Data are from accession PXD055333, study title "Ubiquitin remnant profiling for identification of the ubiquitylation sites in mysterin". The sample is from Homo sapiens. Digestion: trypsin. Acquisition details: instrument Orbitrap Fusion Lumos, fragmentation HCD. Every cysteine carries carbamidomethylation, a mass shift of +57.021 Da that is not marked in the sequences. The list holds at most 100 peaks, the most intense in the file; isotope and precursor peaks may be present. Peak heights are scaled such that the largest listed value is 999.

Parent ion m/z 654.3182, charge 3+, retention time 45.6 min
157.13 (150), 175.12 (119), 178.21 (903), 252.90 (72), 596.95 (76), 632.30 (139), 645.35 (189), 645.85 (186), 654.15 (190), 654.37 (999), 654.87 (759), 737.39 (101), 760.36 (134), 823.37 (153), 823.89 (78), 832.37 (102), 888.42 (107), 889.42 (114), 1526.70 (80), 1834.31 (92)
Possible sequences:
#1 ALIEM(+15.99)EK(+114.04)QQQDQVDR (0.90)
Modifications: oxidation on M5 and a diglycine remnant of ubiquitin on K7; Explained intensity: 21%; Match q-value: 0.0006; Protein's organism: Homo sapiens; Neutral mass: 1959.933 Da; Stretches of unproven order: A1-I3, E4-Q8, D11-D14
Labelled peaks: {"157.13": "a2", "175.12": "y1", "632.30": "y5", "760.36": "y6", "823.37": "y12-H2O++", "832.37": "y12++", "888.42": "y7", "889.42": "y7 M+1"}